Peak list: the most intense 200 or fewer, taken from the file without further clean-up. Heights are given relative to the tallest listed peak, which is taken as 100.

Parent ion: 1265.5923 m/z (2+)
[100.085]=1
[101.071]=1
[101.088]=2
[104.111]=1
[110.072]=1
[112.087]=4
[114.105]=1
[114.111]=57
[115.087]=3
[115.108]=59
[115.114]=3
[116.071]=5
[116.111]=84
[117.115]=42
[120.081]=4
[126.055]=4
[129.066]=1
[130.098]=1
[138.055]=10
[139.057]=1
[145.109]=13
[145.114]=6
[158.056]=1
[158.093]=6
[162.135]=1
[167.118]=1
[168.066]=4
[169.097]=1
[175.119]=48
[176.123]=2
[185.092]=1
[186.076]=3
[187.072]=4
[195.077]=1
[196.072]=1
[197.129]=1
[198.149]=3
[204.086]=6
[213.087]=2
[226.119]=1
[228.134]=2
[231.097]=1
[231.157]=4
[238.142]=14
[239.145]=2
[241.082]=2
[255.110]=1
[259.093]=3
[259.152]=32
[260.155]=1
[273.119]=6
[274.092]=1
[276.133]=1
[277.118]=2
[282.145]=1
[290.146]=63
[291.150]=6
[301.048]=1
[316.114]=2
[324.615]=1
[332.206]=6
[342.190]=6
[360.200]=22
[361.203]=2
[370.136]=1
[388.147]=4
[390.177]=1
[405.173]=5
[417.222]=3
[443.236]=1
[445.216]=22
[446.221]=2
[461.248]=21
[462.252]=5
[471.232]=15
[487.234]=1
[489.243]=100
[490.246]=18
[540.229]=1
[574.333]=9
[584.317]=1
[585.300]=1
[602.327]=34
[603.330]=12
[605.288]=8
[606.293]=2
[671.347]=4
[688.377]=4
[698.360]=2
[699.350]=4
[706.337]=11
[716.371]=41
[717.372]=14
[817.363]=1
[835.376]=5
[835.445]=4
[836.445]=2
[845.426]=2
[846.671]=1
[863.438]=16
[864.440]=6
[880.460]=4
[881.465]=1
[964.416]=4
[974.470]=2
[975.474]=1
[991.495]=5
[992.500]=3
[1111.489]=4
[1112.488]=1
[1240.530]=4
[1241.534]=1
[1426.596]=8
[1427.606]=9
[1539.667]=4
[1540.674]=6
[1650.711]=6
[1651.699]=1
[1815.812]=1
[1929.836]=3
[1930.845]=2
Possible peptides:
#1 [+144.1021]-NTEINFQLGEEFEETSIDDR 99%
Modified residues: an iTRAQ 4-plex tag on the N-terminus; Chemical formula: C105[13C]3H164N27[15N]O42; Theoretical neutral mass: 2529.1629 Da; Precursor mass error: +2.8 ppm; Intensity explained: 86%; Bonds covered: 17 of 19; Source protein: Fatty acid-binding protein, brain (Fabp7, P51880); Location: 60-79; Taxon: Mus musculus; Observed mass: 2529.170 Da; Order not shown by the fragments: G9-E10, S16-I17
Peak identities: 101.071 -> imm(Q), 112.087 -> imm(R-17), 114.105 -> reporter, 114.111 -> reporter, 115.108 -> reporter, 115.114 -> reporter, 116.111 -> reporter, 117.115 -> reporter, 120.081 -> imm(F), 145.109 -> whole tag, 158.093 -> y1-17, 175.119 -> y1, 176.123 -> y1 M+1, 187.072 -> int(GE), 213.087 -> int(TE-18), 228.134 -> int(IN), 231.097 -> int(TE), 231.157 -> a1, 241.082 -> int(EE-18), 259.093 -> int(EE), 259.152 -> b1, 260.155 -> b1 M+1, 273.119 -> y2-17, 276.133 -> int(FQ), 277.118 -> int(EF), 290.146 -> y2, 291.150 -> y2 M+1, 316.114 -> int(GEE), 332.206 -> a2, 342.190 -> b2-18, 360.200 -> b2, 361.203 -> b2 M+1, 388.147 -> y3-17, 390.177 -> int(NFQ), 405.173 -> y3, 461.248 -> a3, 462.252 -> a3 M+1, 471.232 -> b3-18, 489.243 -> b3, 490.246 -> b3 M+1, 574.333 -> a4, 584.317 -> b4-18, 585.300 -> b4-17, 602.327 -> b4, 603.330 -> b4 M+1, 605.288 -> y5, 606.293 -> y5 M+1, 688.377 -> a5, 698.360 -> b5-18, 706.337 -> y6, 716.371 -> b5, 717.372 -> b5 M+1, 817.363 -> y7-18, 835.376 -> y7, 835.445 -> a6, 836.445 -> a6 M+1, 845.426 -> b6-18, 863.438 -> b6, 864.440 -> b6 M+1, 964.416 -> y8, 974.470 -> b7-17, 975.474 -> b7-17 M+1, 991.495 -> b7, 992.500 -> b7 M+1, 1111.489 -> y9, 1112.488 -> y9 M+1, 1240.530 -> y10, 1241.534 -> y10 M+1, 1426.596 -> y12, 1427.606 -> y12 M+1, 1650.711 -> y14-17

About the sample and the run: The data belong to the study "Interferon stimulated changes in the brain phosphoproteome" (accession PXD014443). organism=Mus musculus. Conditions of this sample: material: primary astrocytes; extract: singly phosphorylated peptides; fraction: 2. The protease here was trypsin. Tandem mass spectra were obtained on Q Exactive.